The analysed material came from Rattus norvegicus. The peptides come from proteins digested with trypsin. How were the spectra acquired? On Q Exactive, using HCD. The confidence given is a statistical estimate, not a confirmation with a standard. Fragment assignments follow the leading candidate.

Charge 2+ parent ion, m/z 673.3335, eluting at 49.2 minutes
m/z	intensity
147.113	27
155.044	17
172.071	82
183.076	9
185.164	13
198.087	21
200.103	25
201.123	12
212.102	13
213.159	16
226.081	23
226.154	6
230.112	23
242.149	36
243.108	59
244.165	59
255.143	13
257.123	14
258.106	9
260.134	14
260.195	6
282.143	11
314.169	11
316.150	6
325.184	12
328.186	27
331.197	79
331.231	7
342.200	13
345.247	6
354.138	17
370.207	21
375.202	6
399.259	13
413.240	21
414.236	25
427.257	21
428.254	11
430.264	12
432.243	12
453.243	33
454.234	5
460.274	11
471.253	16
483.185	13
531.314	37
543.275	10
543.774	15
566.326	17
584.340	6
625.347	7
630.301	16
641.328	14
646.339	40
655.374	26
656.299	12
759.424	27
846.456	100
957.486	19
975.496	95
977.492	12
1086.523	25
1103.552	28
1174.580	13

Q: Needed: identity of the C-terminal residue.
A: Lysine (K).

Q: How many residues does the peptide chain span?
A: Its length is 13 residues.

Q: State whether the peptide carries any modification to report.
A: No, there is none to report.

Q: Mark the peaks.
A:
* 147.113 = y1
* 244.165 = y2
* 331.197 = y3
* 430.264 = y4
* 531.314 = y5
* 646.339 = y6
* 759.424 = y7
* 846.456 = y8
* 975.496 = y9
* 1103.552 = y10
* 172.071 = b2
* 243.108 = b3
* 226.154 = y2-H2O
* 314.169 = y3-NH3
* 413.240 = y4-NH3
* 957.486 = y9-H2O
* 1086.523 = y10-NH3
* 543.275 = y10-H2O++
* 155.044 = b2-NH3
* 226.081 = b3-NH3
* 354.138 = b4-NH3
* 483.185 = b5-NH3
* 200.103 = int. AQ
* 201.123 = int. SL
* 230.112 = int. QE-CO
* 258.106 = int. QE
* 316.150 = int. SLD

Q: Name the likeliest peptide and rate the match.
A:
  GNAQESLDTVSPK, probability 99%

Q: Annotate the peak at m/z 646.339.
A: At m/z 646.339: y6, corresponding to the last 6 residues (DTVSPK), charge 1+.

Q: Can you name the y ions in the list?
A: y1, y2, y3, y4, y5, y6, y7, y8, y9 and y10.